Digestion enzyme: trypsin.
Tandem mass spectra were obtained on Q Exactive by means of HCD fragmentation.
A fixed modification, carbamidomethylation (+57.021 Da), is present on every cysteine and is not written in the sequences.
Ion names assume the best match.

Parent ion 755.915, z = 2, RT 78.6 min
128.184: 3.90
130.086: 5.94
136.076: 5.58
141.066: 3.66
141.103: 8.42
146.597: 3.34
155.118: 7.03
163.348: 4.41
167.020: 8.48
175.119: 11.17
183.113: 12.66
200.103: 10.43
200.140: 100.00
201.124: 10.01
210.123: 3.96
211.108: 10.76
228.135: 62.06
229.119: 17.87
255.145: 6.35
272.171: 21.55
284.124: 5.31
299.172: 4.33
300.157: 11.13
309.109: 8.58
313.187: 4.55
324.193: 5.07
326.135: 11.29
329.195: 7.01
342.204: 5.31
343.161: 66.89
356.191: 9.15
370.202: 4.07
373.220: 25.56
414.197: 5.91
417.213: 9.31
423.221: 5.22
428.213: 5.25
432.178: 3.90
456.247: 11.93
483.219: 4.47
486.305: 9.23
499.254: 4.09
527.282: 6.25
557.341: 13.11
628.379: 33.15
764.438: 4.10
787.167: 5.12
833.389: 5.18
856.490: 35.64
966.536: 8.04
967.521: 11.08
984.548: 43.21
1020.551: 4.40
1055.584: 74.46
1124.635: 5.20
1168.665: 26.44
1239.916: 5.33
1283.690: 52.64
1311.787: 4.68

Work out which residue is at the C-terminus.
Residue: arginine (R).

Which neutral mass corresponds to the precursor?
By the relation M = (m/z − 1.00728) × 2, M is 1509.815 Da.

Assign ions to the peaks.
- y1 +R, 175.119
- y2 +P, 272.171
- y3 +T, 373.220
- y4 +I, 486.305
- y5 +A, 557.341
- y6 +A, 628.379
- y8 +VE, 856.490
- y9 +Q, 984.548
- y10 +A, 1055.584
- y11 +L, 1168.665
- y12 +D, 1283.690
- b2 +NI, 228.135
- b3 +D, 343.161
- b4 +L, 456.247
- b5 +A, 527.282
- y2-17, 255.145
- y3-17, 356.191
- y9-18, 966.536
- y9-17, 967.521
- b2-18, 210.123
- b2-17, 211.108
- b3-17, 326.135
- a2, 200.140
- AQ internal, 200.103
- ID-28 internal, 201.124
- ID internal, 229.119
- AQV internal, 299.172
- DLA internal, 300.157
- LAQ internal, 313.187
- IDL internal, 342.204
- DLAQ internal, 428.213

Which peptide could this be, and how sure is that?
  NIDLAQVEAAITPR | very strong, 99%

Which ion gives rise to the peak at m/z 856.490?
m/z 856.490 represents y8, namely the last 8 residues (VEAAITPR), charge 1+.